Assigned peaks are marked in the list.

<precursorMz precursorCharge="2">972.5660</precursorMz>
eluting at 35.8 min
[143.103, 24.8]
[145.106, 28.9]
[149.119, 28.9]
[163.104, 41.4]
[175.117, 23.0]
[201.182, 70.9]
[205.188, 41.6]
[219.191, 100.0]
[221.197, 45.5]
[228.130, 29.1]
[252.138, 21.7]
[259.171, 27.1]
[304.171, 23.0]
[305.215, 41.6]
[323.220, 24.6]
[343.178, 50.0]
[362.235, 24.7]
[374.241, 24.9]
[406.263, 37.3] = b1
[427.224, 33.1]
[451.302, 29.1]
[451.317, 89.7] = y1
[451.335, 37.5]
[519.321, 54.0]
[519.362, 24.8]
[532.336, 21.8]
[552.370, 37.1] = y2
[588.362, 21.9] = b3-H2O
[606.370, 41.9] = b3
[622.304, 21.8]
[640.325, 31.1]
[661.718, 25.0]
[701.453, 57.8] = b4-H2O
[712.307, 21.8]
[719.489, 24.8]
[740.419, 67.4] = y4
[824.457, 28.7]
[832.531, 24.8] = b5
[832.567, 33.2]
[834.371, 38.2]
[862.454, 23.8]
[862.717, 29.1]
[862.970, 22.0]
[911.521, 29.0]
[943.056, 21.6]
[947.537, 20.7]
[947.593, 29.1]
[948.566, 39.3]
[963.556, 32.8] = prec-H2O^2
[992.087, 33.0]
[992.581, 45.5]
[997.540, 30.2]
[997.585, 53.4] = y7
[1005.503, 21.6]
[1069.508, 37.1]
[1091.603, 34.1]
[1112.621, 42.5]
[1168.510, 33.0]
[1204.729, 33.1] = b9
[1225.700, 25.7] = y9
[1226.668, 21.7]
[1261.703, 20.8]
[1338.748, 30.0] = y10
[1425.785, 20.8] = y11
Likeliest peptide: [iTRAQ8plex]-TLSIIDSGIGMTK[iTRAQ8plex]
How sure: confident, 99%
PTMs: an iTRAQ 8-plex tag on the N-terminus and an iTRAQ 8-plex tag on K13
Elemental formula: C71[13C]14H150N20[15N]2O26S
Calculated monoisotopic mass: 1943.1223 Da
Share of listed intensity explained: 26%
Bonds covered: 9 of 12

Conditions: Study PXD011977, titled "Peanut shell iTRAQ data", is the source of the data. The sample was obtained from Arachis hypogaea. Sample details: run type: fraction series; material: shell; extract: high-pH reversed-phase peptide fraction; itraq channels: mixed treatment conditions. The proteins underwent trypsin digestion. The spectra were recorded on TripleTOF 5600.